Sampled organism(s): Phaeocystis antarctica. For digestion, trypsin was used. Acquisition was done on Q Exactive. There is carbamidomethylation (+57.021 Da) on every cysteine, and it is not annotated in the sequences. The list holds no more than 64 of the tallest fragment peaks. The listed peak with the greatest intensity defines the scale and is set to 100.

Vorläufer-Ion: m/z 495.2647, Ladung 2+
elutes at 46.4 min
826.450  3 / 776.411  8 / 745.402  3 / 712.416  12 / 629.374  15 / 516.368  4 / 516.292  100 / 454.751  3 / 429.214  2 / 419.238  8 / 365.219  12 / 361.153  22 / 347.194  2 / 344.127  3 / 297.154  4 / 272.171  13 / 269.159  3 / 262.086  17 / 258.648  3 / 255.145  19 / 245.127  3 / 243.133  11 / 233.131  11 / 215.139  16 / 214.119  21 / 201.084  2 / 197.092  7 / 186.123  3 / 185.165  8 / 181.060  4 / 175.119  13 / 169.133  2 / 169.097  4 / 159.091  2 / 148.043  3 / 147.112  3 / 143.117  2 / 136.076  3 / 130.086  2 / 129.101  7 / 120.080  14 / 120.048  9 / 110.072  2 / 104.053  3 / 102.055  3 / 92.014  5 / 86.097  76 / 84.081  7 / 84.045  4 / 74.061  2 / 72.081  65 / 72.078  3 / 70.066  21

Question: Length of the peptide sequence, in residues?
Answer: Peptide length = 8 residues.

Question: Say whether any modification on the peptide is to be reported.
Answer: Yes, specifically oxidation on M3.

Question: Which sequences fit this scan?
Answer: VNM(ox)IPFPR
Certainty: 0.99

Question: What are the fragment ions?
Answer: 70.066 Imm-P; 72.081 Imm-V; 86.097 Imm-L/I; 104.053 Imm-M; 120.080 Imm-F; 175.119 y1; 186.123 a2; 197.092 b2-NH3; 214.119 b2; 245.127 int. PF; 255.145 y2-NH3; 258.648 y4^2; 262.086 int. NM(ox); 272.171 y2; 297.154 b3-CH4SO; 344.127 b3-NH3; 361.153 b3; 419.238 y3; 516.292 y4; 629.374 y5; 712.416 y6-CH4SO; 776.411 y6; 826.450 y7-CH4SO

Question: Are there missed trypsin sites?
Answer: None were missed.

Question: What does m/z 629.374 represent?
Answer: The ion y5 gives the peak at m/z 629.374; it corresponds to the last 5 residues (IPFPR), charge 1+.